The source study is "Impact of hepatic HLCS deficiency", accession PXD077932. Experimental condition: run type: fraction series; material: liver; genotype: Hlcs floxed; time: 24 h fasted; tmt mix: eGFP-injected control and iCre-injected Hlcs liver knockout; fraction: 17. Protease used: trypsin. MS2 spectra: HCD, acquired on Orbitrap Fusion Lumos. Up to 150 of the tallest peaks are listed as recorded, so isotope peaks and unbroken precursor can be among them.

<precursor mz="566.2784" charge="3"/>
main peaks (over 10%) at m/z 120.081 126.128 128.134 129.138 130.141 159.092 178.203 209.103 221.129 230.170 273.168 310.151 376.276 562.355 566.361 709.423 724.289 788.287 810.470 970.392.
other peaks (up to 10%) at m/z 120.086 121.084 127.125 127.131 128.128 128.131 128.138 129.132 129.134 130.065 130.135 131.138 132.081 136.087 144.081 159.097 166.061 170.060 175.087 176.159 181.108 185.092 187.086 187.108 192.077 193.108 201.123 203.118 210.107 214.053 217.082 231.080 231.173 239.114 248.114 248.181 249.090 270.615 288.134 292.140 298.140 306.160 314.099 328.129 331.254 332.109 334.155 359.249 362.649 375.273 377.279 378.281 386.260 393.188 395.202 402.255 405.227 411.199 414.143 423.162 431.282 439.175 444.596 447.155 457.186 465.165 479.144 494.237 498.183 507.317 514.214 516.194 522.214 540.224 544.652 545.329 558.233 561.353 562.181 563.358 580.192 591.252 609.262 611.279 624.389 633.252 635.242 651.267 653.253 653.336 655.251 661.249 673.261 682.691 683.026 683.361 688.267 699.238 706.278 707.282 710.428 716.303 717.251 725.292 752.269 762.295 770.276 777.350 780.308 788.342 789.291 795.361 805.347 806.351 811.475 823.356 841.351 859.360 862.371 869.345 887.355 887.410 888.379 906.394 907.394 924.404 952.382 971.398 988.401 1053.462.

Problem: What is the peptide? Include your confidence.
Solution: AHTM[Oxidation]TDDVTFWK[TMT6plex]
Assignment confidence: 99%
Alternative assignments: none

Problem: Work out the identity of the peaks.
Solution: imm(F) 120.081, imm(F) isotope 121.084, reporter 126.128, reporter 127.125, reporter 127.131, reporter 128.128, reporter 128.131, reporter 128.134, reporter 128.138, reporter 129.132, reporter 129.134, reporter 129.138, reporter 130.135, reporter 130.141, reporter 131.138, imm(W) 159.092, a2 181.108, int(VT) 201.123, b2 209.103, b2 isotope 210.107, int(TD) 217.082, whole tag 230.170, int(TM[Oxidation]-H2O) 231.080, whole tag isotope 231.173, int(HT) 239.114, int(TM[Oxidation]) 249.090, b5-H2O 2+ 270.615, y2-NH3 2+ 273.168, b3-H2O 292.140, int(FW-CO) 306.160, b3 310.151, int(TDD-H2O) 314.099, b6-H2O 2+ 328.129, int(TDD) 332.109, int(FW) 334.155, y1-NH3 359.249, y1 376.276, y1 isotope 377.279, y1 2nd isotope 378.281, b4-CH4SO 393.188, b4-H2O 439.175, b4 457.186, int(TM[Oxidation]TD) 465.165, int(M[Oxidation]TDD) 479.144, b5-CH4SO 494.237, b5-H2O 540.224, y2-NH3 545.329, b5 558.233, y2 562.355, y2 isotope 563.358, b6-CH4SO 609.262, b6-H2O 655.251, b6 673.261, y3 709.423, y3 isotope 710.428, b7-CH4SO 724.289, b7-CH4SO isotope 725.292, b7-H2O 770.276, b7 788.287, b7 isotope 789.291, y4 810.470, y4 isotope 811.475, b8-CH4SO 823.356, a8 859.360, b8-H2O 869.345, b8 887.355, b9-CH4SO 924.404, b9-H2O 970.392, b9-H2O isotope 971.398, b9 988.401

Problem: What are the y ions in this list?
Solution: y1, y2, y3 and y4.

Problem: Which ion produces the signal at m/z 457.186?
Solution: Assignment for m/z 457.186: b4, i.e. the first 4 residues (AHTM), charge 1+.

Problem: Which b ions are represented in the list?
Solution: b2, b3, b4, b5, b6, b7, b8 and b9.

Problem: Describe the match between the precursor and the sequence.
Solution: The error is +0.2 ppm relative to the theoretical m/z of 566.2783.